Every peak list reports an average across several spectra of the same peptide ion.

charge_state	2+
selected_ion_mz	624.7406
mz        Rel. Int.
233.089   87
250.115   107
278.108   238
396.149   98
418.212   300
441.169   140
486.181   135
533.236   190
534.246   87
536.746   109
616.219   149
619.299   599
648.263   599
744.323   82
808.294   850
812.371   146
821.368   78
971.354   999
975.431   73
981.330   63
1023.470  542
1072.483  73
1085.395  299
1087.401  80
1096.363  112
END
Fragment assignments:
m/z 250.115: a2
m/z 278.108: b2
m/z 418.212: y3
m/z 441.169: b3
m/z 486.181: y7^2
m/z 533.236: y4
m/z 534.246: y4 M+1
m/z 616.219: prec-NH3^2
m/z 648.263: y5
m/z 808.294: y6
m/z 971.354: y7
m/z 1085.395: y8
Suggested sequence: YNYC[+57.0215]DDGWR 0.99
Theoretical neutral mass: 1247.4666 Da; Intensity explained: 66%; Bond coverage: 6 of 8; Residues the ladder does not order: G7-R9

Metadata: Sample source (organism): Zea mays. The peptide ions were fragmented by CID.